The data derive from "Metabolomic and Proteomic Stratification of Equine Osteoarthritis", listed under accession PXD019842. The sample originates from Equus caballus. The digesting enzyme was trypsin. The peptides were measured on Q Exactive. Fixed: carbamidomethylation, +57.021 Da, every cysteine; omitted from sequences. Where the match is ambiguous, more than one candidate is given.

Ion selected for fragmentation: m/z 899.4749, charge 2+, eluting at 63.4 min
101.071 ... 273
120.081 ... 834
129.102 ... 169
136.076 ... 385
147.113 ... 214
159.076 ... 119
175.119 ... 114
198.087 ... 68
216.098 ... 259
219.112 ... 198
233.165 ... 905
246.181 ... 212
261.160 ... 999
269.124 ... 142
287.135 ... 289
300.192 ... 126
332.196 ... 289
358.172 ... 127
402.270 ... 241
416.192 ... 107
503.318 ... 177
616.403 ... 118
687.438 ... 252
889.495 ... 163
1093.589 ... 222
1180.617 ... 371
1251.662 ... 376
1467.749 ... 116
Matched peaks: 101.071 is imm(Q) | 120.081 is imm(F) | 129.102 is y1-18 | 147.113 is y1 | 159.076 is int(AS) | 198.087 is int(SQ-18) | 216.098 is int(SQ) | 219.112 is int(FA) | 233.165 is a2 | 246.181 is y2 | 261.160 is b2 | 269.124 is int(ASQ-18) | 287.135 is int(ASQ) | 332.196 is b3 | 358.172 is int(ASQA) | 402.270 is y4 | 503.318 is y5 | 616.403 is y6 | 687.438 is y7 | 889.495 is y9 | 1093.589 is y11 | 1180.617 is y12 | 1251.662 is y13
Suggested sequence: IFASQASGFSDALTGVVK
Probability: 99%
Mods: none; Chemical formula: C81H128N20O26; Mass error: +2.4 ppm; Intensity explained: 89%; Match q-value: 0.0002; Precursor neutral mass: 1796.935 Da; Stretches of unproven order: I1-F2, S4-Q5, G8-F9, S10-D11, G15-V16